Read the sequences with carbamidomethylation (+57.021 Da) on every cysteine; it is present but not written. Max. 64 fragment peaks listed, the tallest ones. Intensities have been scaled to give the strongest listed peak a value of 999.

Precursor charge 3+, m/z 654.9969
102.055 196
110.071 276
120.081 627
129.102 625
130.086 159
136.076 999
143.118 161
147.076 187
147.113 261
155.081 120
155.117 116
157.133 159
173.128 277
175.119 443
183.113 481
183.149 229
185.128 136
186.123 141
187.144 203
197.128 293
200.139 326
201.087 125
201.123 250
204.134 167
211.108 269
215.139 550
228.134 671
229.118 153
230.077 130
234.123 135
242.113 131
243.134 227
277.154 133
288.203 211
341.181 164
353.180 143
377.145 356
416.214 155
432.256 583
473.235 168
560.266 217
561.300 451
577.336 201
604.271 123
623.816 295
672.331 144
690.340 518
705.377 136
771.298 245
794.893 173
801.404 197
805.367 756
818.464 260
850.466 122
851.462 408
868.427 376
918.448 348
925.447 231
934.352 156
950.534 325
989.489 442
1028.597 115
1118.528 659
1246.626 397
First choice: LNFDNIKEALDEEGSLR (very strong, 99%)
PTMs: none
Chemical formula: C84H135N23O31
Mass error: -0.3 ppm
Share of listed intensity explained: 55%
Bonds covered: 13 of 16
Assignments:
ion	m/z
y7	805.367
b2	228.134
y10	1118.528
imm. F	120.081
y4	432.256
y6	690.340
int(SL-H2O)	183.113
y5	561.300
y1	175.119
y9	989.489
y11	1246.626
y15^2	868.427
int(NFD)	377.145
y8	918.448
a2	200.139
y11^2	623.816
int(SL-CO)	173.128
b2-NH3	211.108
int(SL)	201.123
y16^2	925.447
y2	288.203
imm. E	102.055
int(AL-CO)	157.133
int(LD)	229.118
y6-H2O	672.331
int(AL)	185.128
int(DN)	230.077
int(EA)	201.087
b5	604.271

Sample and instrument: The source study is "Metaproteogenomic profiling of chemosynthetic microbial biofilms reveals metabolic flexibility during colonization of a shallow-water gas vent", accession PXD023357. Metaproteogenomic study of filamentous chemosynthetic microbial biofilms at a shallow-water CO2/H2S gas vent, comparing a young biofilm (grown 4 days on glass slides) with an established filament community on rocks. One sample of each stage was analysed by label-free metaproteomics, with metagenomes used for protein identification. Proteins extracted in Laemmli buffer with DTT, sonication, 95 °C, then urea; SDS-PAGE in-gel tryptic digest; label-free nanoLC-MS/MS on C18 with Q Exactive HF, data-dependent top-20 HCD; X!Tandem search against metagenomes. Recorded for this sample: organism: microbial mat metagenome (Epsilon- and Gammaproteobacteria); material: filamentous microbial biofilm; setting: shallow-water marine gas vent, about 3 m depth; extract: total protein, Laemmli buffer and urea, in-gel trypsin digest; method: label-free nanoLC-MS/MS, C18, Q Exactive HF, data-dependent acquisition. Digest: trypsin.